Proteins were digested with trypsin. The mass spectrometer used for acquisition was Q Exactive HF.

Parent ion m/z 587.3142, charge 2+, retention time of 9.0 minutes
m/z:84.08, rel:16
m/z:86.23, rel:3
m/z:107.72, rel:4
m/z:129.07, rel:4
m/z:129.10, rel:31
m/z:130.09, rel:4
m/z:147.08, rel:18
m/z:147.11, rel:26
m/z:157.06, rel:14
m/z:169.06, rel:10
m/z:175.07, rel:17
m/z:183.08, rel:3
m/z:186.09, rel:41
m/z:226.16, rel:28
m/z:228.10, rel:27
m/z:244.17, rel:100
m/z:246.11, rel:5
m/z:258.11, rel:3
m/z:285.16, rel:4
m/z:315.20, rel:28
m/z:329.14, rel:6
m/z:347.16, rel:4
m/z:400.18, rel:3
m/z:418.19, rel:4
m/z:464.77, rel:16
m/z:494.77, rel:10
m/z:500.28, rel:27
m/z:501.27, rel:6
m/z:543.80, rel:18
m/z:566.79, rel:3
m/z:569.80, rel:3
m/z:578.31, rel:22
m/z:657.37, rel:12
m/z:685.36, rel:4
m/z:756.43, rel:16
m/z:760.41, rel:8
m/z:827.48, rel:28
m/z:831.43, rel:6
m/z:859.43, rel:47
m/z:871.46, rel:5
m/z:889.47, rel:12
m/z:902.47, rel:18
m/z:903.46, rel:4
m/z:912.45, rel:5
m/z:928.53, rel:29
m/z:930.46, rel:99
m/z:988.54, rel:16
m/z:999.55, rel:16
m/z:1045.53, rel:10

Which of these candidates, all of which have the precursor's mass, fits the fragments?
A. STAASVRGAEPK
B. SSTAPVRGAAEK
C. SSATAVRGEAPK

Option: C; peptide: SSATAVRGEAPK.

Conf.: 99%
Fragment ions: {"y1": 147.11, "y2": 244.17, "y3": 315.20, "y5": 501.27, "y6": 657.37, "y7": 756.43, "y8": 827.48, "y9": 928.53, "y9(2+)": 464.77, "y10": 999.55, "y10(2+)": 500.28, "y11(2+)": 543.80, "b2": 175.07, "b3": 246.11, "b4": 347.16, "b5": 418.19, "b9": 859.43, "b10": 930.46, "y1-18": 129.10, "y1-17": 130.09, "y2-18": 226.16, "b2-18": 157.06, "b3-18": 228.10, "b4-18": 329.14, "b5-18": 400.18, "b10-18": 912.45, "a2": 147.08, "a9": 831.43, "a10": 902.47, "precursor-18(2+)": 578.31, "imm K-17": 84.08}